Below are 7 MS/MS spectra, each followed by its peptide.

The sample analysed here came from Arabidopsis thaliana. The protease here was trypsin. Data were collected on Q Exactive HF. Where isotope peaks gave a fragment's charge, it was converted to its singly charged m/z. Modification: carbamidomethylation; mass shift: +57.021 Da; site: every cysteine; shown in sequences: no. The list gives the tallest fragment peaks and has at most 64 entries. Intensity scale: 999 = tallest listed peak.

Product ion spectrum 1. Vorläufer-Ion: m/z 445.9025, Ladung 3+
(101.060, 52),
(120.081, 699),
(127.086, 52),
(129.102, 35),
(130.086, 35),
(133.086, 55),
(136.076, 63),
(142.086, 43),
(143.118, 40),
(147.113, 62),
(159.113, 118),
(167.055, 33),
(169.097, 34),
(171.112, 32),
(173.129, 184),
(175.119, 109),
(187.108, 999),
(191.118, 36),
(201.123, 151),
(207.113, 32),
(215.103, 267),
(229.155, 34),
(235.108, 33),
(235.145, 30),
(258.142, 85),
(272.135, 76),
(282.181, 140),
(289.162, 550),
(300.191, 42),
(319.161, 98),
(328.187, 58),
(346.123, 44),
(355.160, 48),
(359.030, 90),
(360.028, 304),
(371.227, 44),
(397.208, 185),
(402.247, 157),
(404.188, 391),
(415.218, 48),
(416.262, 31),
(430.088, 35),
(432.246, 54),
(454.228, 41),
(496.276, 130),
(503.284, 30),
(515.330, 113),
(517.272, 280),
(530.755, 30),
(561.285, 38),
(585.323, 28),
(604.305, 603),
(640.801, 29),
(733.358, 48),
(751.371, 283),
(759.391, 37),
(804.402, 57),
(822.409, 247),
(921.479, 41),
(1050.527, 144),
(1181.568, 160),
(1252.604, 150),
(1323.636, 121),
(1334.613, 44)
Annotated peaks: y1 175.119, y2 289.162, y3 404.188, y4 517.272, y5 604.305, y6 751.371, y7 822.409, y8 921.479, b2 215.103, b3 328.187, b4 415.218, b6 585.323, y2-NH3 272.135, y6-H2O 733.358, y7-H2O 804.402, b4-H2O 397.208, b5-H2O 496.276, a2 187.108, a3 300.191, internal VA-CO 143.118, internal VA 171.112, internal LS-CO 173.129, internal LS 201.123, internal FS-CO 207.113, internal FS 235.108, internal LSVA 371.227, F immonium 120.081
Best match: DVLSVAFSLDNR
Match confidence: 99%
Next best: none in contention
Calculated mass: 1334.6830 Da
Intensity explained: 68%
Backbone bonds with an ion: 10 of 11
Measured neutral mass: 1334.686 Da
Order not shown by the fragments: D1-V2

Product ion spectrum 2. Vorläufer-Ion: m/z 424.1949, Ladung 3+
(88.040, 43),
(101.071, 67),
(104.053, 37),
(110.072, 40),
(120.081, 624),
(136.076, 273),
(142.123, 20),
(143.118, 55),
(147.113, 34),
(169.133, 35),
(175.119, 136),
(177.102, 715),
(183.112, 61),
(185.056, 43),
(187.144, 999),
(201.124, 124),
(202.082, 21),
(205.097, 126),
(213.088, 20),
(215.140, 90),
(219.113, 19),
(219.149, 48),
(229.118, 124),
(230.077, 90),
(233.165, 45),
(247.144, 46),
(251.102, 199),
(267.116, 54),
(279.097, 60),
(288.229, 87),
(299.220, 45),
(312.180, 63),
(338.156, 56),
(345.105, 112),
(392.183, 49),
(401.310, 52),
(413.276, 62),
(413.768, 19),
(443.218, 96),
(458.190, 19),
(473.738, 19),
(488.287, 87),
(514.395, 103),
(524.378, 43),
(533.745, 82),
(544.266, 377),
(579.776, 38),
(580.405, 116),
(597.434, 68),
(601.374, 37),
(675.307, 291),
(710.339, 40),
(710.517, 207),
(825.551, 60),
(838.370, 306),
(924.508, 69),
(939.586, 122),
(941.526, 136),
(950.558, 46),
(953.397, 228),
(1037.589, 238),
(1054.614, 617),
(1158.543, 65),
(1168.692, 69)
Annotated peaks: y1 175.119, y2 312.180, y3 443.218, y4 544.266, y5 675.307, y5++ 338.156, y6 838.370, y7 953.397, y8++ 533.745, b2 205.097, a2 177.102, internal LD-CO 201.124, internal LD 229.118, internal DY-CO 251.102, internal DY 279.097, internal LDY 392.183, D immonium 88.040, M immonium 104.053, H immonium 110.072, F immonium 120.081, Y immonium 136.076
Best match: GFLDYMTMHR
Match confidence: 99%
Next best: none in contention
Calculated mass: 1269.5634 Da
Intensity explained: 48%
Backbone bonds with an ion: 8 of 9
Measured neutral mass: 1269.563 Da
Order not shown by the fragments: G1-F2

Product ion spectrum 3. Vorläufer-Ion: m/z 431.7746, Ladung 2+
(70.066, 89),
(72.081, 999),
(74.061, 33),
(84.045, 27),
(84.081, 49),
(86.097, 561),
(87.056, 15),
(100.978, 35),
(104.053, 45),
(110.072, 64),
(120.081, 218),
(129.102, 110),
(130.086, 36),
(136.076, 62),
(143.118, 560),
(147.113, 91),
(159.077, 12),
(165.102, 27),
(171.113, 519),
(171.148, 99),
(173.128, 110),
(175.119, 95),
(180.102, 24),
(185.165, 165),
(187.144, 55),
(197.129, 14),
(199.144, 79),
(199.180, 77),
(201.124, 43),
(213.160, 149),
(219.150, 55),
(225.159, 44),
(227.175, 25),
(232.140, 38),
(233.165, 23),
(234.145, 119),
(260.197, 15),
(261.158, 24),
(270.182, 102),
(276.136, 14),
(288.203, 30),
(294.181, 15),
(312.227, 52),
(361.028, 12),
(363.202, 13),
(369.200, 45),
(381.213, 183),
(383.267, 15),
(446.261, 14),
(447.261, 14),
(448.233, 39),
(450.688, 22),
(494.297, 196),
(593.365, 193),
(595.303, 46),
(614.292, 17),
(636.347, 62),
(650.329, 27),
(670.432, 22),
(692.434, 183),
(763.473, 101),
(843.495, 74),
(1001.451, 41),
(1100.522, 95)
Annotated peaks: y1 147.113, y2 234.145, y3 381.213, y4 494.297, y5 593.365, y6 692.434, y7 763.473, b2 171.113, b3 270.182, y1-H2O 129.102, y1-NH3 130.086, y3-H2O 363.202, a2 143.118, internal VV-CO 171.148, internal VI-CO 185.165, internal VV 199.144, internal VI 213.160, internal IF-CO 233.165, internal IF 261.158, internal VVI 312.227, internal AVVI 383.267, internal VIFS 447.261, V immonium 72.081, K-NH3 immonium 84.081, L/I immonium 86.097, F immonium 120.081
Best match: VAVVIFSK
Match confidence: 99%
Next best: none in contention
Calculated mass: 861.5324 Da
Intensity explained: 75%
Backbone bonds with an ion: 7 of 7
Measured neutral mass: 861.535 Da
Order not shown by the fragments: none

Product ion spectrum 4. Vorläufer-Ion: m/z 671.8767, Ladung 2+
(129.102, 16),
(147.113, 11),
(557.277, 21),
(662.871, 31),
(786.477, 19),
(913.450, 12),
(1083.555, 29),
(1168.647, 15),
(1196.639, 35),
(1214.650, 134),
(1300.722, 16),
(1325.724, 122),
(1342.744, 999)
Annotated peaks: y1 147.113, y7 786.477, b4 557.277, b7 913.450, b9 1083.555, b10 1196.639, y1-H2O 129.102, y10-H2O 1168.647, precursor-H2O++ 662.871, precursor 1342.744
Best match: RREDELNIGLK
Match confidence: 90%
Next best: none in contention
Calculated mass: 1341.7365 Da
Intensity explained: 81%
Backbone bonds with an ion: 4 of 10
Measured neutral mass: 1341.739 Da
Order not shown by the fragments: R1-D4, E5-N7, I8-G9

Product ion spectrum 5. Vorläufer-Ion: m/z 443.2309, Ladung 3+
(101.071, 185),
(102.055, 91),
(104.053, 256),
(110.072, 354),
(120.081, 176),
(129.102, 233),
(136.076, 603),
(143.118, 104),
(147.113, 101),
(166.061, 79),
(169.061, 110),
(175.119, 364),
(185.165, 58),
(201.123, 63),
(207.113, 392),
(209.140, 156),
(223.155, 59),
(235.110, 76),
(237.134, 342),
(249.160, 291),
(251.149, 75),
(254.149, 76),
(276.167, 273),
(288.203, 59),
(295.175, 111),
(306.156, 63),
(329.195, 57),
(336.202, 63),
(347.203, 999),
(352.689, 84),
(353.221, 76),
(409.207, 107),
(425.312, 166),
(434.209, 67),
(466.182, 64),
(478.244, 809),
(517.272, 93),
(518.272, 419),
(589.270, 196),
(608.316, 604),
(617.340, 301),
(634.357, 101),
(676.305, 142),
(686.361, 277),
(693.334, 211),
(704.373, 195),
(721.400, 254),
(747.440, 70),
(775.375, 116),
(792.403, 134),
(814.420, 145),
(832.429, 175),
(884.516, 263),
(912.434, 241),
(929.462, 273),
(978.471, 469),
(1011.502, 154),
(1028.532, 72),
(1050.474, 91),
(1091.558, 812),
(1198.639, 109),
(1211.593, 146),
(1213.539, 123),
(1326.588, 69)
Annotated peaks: y1 175.119, y2 276.167, y3 347.203, y4 478.244, y6 693.334, y7 792.403, y8 929.462, y9 1028.532, y11 1198.639, y3-H2O 329.195, y6-NH3 676.305, y7-NH3 775.375, y8-NH3 912.434, y9-NH3 1011.502, b2-H2O 169.061, b5-H2O 518.272, b6-H2O 617.340, b7-H2O 704.373, b7-H2O++ 352.689, b8-H2O 832.429, a1 102.055, internal VH-CO 209.140, internal VH 237.134, internal VHV 336.202, Q immonium 101.071, M immonium 104.053, H immonium 110.072
Best match: EGLVHVSQMATR
Match confidence: 99%
Next best: none in contention
Calculated mass: 1326.6714 Da
Intensity explained: 50%
Backbone bonds with an ion: 9 of 11
Measured neutral mass: 1326.671 Da
Order not shown by the fragments: G2-L3, S7-Q8

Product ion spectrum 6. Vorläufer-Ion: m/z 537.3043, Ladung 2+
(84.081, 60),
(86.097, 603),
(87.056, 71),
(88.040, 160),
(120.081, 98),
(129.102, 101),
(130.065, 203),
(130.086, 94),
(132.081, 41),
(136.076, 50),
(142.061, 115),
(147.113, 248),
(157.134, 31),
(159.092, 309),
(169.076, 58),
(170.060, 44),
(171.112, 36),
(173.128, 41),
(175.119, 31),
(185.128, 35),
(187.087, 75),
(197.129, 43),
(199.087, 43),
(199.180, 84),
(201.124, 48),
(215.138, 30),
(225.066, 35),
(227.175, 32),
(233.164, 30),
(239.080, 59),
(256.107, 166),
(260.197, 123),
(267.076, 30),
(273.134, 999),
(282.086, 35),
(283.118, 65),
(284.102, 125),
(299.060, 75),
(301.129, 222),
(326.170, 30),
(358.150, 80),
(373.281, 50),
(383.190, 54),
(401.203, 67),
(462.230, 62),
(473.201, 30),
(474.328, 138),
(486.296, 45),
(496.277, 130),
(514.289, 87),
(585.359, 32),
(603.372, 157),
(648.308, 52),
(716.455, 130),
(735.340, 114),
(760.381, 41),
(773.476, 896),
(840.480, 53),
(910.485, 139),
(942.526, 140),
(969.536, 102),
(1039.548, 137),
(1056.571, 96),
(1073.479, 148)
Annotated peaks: y1 147.113, y2 260.197, y3 373.281, y4 474.328, y5 603.372, y6 716.455, y7 773.476, b2 301.129, b3 358.150, y1-H2O 129.102, y1-NH3 130.086, y5-H2O 585.359, y8-NH3 942.526, b2-H2O 283.118, b2-NH3 284.102, a1 87.056, a2 273.134, internal GL 171.112, internal TL-H2O 197.129, internal LI-CO 199.180, internal TL 215.138, internal LI 227.175, internal GLET 401.203, K-NH3 immonium 84.081, L/I immonium 86.097, W immonium 159.092
Best match: NWGLETLIK
Match confidence: 99%
Next best: none in contention
Calculated mass: 1072.5917 Da
Intensity explained: 64%
Backbone bonds with an ion: 7 of 8
Measured neutral mass: 1072.594 Da
Order not shown by the fragments: N1-W2

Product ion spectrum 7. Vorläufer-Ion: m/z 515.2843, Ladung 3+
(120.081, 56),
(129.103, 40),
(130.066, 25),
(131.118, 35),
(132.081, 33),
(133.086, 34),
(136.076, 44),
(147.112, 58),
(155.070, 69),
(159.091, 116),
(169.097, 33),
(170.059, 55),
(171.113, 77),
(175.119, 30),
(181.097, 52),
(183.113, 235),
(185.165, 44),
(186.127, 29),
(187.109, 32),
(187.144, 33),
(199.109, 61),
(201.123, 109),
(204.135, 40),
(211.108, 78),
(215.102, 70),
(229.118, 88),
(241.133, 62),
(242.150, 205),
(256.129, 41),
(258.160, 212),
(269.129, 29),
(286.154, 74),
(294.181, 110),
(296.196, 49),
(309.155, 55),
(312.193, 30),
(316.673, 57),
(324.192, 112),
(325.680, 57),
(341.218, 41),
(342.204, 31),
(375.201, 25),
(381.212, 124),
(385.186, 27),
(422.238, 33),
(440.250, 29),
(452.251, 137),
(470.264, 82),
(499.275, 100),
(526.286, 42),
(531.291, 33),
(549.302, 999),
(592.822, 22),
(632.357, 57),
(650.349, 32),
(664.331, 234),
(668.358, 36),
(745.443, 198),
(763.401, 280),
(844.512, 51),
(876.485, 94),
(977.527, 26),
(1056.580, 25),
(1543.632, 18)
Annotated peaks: y1 147.112, y2 294.181, y3 381.212, y4 452.251, y5 549.302, y6 664.331, y7 763.401, y8 876.485, y9 977.527, b2 229.118, b3 342.204, b4 470.264, b6 668.358, y1-H2O 129.103, y5-H2O 531.291, y10-H2O 1056.580, y11-H2O++ 592.822, b2-H2O 211.108, b3-H2O 324.192, b6-H2O 650.349, a2 201.123, internal PA 169.097, internal PT-CO 171.113, internal PT-H2O 181.097, internal VD-CO 187.109, internal PT 199.109, internal VD 215.102, internal IQ 242.150, internal PAS 256.129, internal PTI 312.193, internal VIQ 341.218, internal IQPT 440.250, internal PTIVD 526.286, F immonium 120.081
Best match: EVIQPTIVDPASFK
Match confidence: 99%
Next best: none in contention
Calculated mass: 1542.8294 Da
Intensity explained: 65%
Backbone bonds with an ion: 12 of 13
Measured neutral mass: 1542.831 Da
Order not shown by the fragments: E1-V2